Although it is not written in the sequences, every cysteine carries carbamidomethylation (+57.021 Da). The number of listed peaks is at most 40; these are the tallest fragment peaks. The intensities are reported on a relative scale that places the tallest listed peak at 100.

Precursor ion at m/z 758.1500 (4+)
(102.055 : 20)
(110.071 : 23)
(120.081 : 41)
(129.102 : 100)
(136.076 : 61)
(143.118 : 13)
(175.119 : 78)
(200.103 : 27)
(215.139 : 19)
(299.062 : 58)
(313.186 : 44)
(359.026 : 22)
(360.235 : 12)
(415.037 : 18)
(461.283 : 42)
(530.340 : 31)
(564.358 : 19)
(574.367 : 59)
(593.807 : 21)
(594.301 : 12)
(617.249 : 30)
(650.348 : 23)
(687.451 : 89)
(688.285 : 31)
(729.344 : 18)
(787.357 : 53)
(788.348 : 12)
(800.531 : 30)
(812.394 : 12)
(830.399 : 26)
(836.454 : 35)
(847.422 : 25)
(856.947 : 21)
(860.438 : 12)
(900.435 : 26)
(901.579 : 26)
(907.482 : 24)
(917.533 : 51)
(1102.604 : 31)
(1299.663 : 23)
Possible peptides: {"IREESNTKIDLPAEN[+0.9840]SNSETIIITGKR": "uncertain, 50%", "IREESNTKIDLPAENSN[+0.9840]SETIIITGKR": "outside chance, 35%"}
The site of the modification is ambiguous.
From protein: Vigilin (HDLBP, Q00341)
Protein positions: 607-633
Protein's organism: Homo sapiens
Precursor neutral mass: 3028.571 Da
Fragment ions, assuming the first: immonium E 102.055; y(1) 175.119; y(3) 360.235; y(4) 461.283; y(5) 574.367; b(10)++ 593.807; b(11)++ 650.348; y(6) 687.451; b(6) 729.344; y(7) 800.531; b(7)-H2O 812.394; b(7) 830.399; b(15)-H2O++ 847.422; y(16)-H2O++ 856.947; y(8) 901.579

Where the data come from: Sample source (organism): Homo sapiens. Recorded for this sample: material: primary fibroblasts; treatment: untreated control; extract: nuclear protein fraction; method: LC-MS/MS Q Exactive, data-dependent, label-free. Proteolytic enzyme: trypsin. Precursors were fragmented using HCD.